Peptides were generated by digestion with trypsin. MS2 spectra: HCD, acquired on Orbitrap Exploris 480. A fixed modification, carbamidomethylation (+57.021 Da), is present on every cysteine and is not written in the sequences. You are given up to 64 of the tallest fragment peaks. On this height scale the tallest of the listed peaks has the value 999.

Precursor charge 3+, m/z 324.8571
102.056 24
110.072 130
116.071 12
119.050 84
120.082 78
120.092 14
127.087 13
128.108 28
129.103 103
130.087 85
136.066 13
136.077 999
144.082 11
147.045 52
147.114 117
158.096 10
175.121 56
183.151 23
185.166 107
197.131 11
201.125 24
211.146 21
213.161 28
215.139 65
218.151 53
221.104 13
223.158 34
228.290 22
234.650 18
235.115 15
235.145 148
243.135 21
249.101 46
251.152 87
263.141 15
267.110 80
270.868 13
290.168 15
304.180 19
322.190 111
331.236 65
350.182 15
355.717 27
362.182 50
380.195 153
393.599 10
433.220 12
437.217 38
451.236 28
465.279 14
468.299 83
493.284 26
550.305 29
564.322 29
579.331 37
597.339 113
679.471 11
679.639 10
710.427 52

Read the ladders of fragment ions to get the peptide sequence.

The precursor's neutral mass is 971.549 Da, given m/z 324.8571 and charge 3+.

Reading the y ions from the C-terminus, with water plus a proton (19.018) as the start:
y1 147.114: +128.096 = K
y2 218.151: +71.037 = A
y3 331.236: +113.085 = L/I
y4 468.299: +137.063 = H
y5 597.339: +129.040 = E
y6 710.427: +113.088 = L/I
Step from the final y ion to the whole peptide (MH+): 262.13 = a gap, perhaps V + Y

Partial sequence: [gap 262.13]LEHLAK. Read L as L or I.

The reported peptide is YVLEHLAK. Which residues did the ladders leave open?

- YV: calculated 262.132, observed 262.13
Its calculated mass is 971.544 Da, and the precursor gives 971.549.

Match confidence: 99%
Assignments: 102.056 is Imm-E, 110.072 is Imm-H, 129.103 is y1-H2O, 130.087 is y1-NH3, 136.077 is Imm-Y, 147.114 is y1, 185.166 is VL-CO internal, 201.125 is y2-NH3, 213.161 is VL internal, 215.139 is LE-CO internal, 218.151 is y2, 223.158 is HL-CO internal, 234.650 is y4++, 235.145 is a2, 243.135 is LE internal, 249.101 is EH-H2O internal, 251.152 is HL internal, 263.141 is b2, 267.110 is EH internal, 290.168 is y5-H2O++, 322.190 is HLA internal, 331.236 is y3, 355.717 is y6++, 362.182 is LEH-H2O internal, 380.195 is LEH internal, 451.236 is EHLA internal, 468.299 is y4, 493.284 is LEHL internal, 579.331 is y5-H2O, 597.339 is y5, 710.427 is y6